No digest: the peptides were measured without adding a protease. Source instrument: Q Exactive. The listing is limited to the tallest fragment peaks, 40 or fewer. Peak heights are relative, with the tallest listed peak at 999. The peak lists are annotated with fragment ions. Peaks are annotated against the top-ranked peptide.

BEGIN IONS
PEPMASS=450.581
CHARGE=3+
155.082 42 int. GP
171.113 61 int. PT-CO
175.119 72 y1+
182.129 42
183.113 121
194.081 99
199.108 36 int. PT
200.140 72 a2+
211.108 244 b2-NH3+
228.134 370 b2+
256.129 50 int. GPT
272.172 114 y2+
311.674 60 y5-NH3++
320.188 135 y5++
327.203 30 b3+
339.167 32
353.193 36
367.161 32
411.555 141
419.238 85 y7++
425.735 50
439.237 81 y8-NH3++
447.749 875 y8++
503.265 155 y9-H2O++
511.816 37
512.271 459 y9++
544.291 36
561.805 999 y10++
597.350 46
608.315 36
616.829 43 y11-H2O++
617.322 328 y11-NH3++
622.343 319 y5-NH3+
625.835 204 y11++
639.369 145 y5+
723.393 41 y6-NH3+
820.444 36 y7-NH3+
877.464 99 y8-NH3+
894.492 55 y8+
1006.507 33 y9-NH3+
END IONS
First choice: VQVEGPTPNRPR, probability 0.99
Mods: none | Molecular formula: C57H96N20O18 | Matched intensity: 88% | Backbone bonds with an ion: 8 of 11 | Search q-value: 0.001 | From protein: Cytokine receptor common subunit beta (Csf2rb, P26955)